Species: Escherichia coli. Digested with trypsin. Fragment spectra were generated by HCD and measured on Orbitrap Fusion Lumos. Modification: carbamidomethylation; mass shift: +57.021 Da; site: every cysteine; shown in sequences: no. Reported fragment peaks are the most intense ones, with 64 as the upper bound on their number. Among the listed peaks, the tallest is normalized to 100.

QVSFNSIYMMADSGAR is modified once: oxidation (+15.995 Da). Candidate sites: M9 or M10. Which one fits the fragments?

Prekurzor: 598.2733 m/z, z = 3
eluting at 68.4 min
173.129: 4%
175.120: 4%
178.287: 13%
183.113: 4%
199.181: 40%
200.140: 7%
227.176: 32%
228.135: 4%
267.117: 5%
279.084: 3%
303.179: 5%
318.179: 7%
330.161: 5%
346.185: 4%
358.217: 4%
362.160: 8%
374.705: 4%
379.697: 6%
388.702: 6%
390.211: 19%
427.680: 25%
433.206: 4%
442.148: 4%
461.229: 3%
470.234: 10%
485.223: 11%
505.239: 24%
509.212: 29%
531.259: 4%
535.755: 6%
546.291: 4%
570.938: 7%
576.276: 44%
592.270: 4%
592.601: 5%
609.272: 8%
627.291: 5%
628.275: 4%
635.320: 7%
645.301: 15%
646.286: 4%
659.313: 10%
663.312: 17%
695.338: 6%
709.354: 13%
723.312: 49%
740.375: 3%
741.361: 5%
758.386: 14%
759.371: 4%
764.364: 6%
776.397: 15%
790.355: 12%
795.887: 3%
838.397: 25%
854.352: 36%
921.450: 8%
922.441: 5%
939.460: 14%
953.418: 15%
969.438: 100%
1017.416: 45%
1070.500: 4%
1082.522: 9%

Judged by y(7)^2+ at 362.160, y(7) at 723.312 and b(9) at 1070.500, the fit is to M10 and not to M9. The site turns out to be M10: QVSFNSIYMM[Oxidation]ADSGAR.

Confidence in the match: near certain
Fragment matches:
- y(1), 175.120
- y(3), 303.179
- y(4), 390.211
- y(5), 505.239
- y(7), 723.312
- y(7)^2+, 362.160
- y(8), 854.352
- y(8)^2+, 427.680
- y(9), 1017.416
- y(9)^2+, 509.212
- y(11)^2+, 609.272
- b(2), 228.135
- b(5), 576.276
- b(6), 663.312
- b(7), 776.397
- b(8), 939.460
- b(9), 1070.500
- y(7)-CH4SO, 659.313
- y(7)-CH4SO^2+, 330.161
- y(8)-CH4SO, 790.355
- y(9)-CH4SO, 953.418
- b(6)-H2O, 645.301
- b(6)-NH3, 646.286
- b(7)-H2O, 758.386
- b(7)-NH3, 759.371
- b(8)-H2O, 921.450
- b(8)-NH3, 922.441
- a(2), 200.140
- a(6), 635.320
- precursor-H2O^3+, 592.270
- precursor-NH3^3+, 592.601
- internal MM[Oxidation], 279.084
- internal YMM[Oxidation], 442.148